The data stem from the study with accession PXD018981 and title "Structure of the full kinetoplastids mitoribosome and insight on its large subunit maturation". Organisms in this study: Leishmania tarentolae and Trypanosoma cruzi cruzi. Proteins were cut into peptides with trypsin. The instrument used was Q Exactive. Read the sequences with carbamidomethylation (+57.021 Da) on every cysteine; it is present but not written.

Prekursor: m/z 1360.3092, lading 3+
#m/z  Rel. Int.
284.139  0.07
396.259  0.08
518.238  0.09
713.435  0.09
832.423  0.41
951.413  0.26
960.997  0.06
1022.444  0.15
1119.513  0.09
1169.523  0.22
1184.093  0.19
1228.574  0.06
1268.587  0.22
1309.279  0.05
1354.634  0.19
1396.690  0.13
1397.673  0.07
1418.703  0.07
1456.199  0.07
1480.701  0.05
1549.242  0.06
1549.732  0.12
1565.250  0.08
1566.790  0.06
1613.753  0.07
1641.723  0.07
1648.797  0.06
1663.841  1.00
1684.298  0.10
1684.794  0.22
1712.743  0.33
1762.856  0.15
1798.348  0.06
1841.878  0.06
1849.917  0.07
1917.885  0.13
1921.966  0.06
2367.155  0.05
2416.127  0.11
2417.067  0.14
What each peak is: 951.413 y8, 1022.444 y9 +A, 1169.523 y10 +F, 1268.587 y11 +V, 1396.690 y12 +K, 1566.790 y14 +GL, 1663.841 y15 +P, 832.423 y15^2, 1849.917 y17 +SV, 960.997 y18^2 +A, 2367.155 y21 +PWY, 1184.093 y21^2, 1480.701 y26^2, 1549.242 y27^2 +H, 1613.753 y28^2 +Q(deam), 1684.794 y30^2 +AA, 1762.856 y32^2 +GV, 1798.348 y33^2 +A, 1841.878 y34^2 +S, 1119.513 b13, 1641.723 b17, 1712.743 b18 +A, 1397.673 b28-NH3^2, 1354.634 prec-NH3^3, 284.139 PW internal, 396.259 PGLK internal, 518.238 APWY internal, 1549.732 y27^2 13C
Leading candidate: GPNGASAGVAAQ(deam)HSQCFAPWYASVPGLKVFAPYNSEDAR
Certainty: doubtful
Observed mass: 4077.906 Da